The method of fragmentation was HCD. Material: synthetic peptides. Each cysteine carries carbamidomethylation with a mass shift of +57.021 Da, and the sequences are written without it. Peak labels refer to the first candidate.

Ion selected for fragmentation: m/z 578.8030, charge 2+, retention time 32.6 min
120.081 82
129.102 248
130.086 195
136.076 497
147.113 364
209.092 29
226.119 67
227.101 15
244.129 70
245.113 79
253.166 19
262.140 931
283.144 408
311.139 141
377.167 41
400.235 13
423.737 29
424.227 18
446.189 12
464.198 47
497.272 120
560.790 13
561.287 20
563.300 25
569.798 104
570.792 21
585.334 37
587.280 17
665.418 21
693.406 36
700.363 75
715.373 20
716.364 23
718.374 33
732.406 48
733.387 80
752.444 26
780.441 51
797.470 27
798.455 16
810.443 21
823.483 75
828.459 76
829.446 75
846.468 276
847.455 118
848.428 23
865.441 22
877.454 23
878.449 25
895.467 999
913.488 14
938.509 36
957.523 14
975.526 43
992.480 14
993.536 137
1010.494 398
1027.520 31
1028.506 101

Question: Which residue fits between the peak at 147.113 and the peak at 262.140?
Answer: The distance between the peaks is 115.027, which fits the residue mass of aspartate (D), 115.027.

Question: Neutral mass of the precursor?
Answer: It is 1155.591 Da, since (m/z − 1.00728) × 2 gives that value.

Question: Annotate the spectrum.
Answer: 120.08 -> imm(F); 129.10 -> y1-H2O; 130.09 -> y1-NH3; 136.08 -> imm(Y); 147.11 -> y1; 244.13 -> y2-H2O; 245.11 -> y2-NH3; 262.14 -> y2; 283.14 -> a2; 311.14 -> b2; 377.17 -> y3; 423.74 -> y7++; 424.23 -> b3; 446.19 -> y4-H2O; 464.20 -> y4; 497.27 -> y8++; 563.30 -> b4-NH3; 569.80 -> precursor-H2O++; 665.42 -> a5; 693.41 -> b5; 715.37 -> y6-H2O; 716.36 -> y6-NH3; 733.39 -> y6; 752.44 -> a6; 780.44 -> b6; 828.46 -> y7-H2O; 829.45 -> y7-NH3; 846.47 -> y7; 877.45 -> b7-H2O; 895.47 -> b7; 975.53 -> y8-H2O; 992.48 -> b8-H2O; 993.54 -> y8; 1010.49 -> b8

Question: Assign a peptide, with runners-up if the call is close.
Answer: YFLRLSDDK
Estimated confidence: 0.99

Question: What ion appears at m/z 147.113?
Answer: m/z 147.113 is labelled y1, which refers to the last residue (K), charge 1+.

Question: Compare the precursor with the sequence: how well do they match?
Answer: Taking 578.8035 as the calculated m/z, the error equals -0.8 ppm.

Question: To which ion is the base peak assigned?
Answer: m/z 895.467 is due to b7, that is, the first 7 residues (YFLRLSD), charge 1+.